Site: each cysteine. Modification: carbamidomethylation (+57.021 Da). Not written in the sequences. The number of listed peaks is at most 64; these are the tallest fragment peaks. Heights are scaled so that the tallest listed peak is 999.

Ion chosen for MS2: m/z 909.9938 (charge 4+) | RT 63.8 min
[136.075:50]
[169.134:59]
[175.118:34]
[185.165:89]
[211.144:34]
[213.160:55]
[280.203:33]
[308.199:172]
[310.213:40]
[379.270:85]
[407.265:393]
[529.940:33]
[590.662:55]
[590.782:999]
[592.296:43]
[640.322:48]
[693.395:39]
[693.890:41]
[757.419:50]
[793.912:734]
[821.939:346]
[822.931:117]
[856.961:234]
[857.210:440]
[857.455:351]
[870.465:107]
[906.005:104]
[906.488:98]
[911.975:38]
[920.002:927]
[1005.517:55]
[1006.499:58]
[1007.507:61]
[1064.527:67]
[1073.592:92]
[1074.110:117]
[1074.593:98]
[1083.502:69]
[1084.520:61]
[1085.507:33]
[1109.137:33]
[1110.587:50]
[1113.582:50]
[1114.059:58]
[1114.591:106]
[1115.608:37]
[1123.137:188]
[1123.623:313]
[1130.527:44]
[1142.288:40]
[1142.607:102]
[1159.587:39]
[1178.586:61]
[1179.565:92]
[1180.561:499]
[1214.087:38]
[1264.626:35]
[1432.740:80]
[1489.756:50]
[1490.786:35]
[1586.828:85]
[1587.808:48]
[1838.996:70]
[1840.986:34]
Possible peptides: {"LVPPLVPQRPAQGLMQEPVPPLVPPEHSELSER": "high, 90%"}
Elemental formula: C164H266N44O47S
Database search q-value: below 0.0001
Protein match: Structure-specific endonuclease subunit SLX4 (SLX4, Q8IY92)
Residues: 550-582
Precursor neutral mass: 3635.946 Da
Residues whose order the peaks leave open: L1-V2, L5-G13, L14-V19, P25-E32
Matched peaks:
* 175.12 = y1
* 185.17 = a2
* 211.14 = internal PL
* 213.16 = b2
* 308.20 = internal PPL
* 310.21 = b3
* 379.27 = a4
* 407.27 = b4
* 590.78 = y10(2+)
* 640.32 = y11(2+)
* 793.91 = y14(2+)
* 856.96 = y31(4+)
* 857.21 = y31(4+) isotope
* 857.46 = y31(4+) 2nd isotope
* 1074.59 = b20(2+)
* 1083.50 = y9
* 1123.14 = b21(2+)
* 1142.29 = y31(3+)
* 1142.61 = y20(2+)
* 1180.56 = y10
* 1489.76 = y13
* 1586.83 = y14

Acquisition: The sample under study is from Homo sapiens. Sample conditions: material: cell lysate affinity pull-down. Digest: trypsin. MS/MS on Q Exactive Plus, fragmentation by HCD.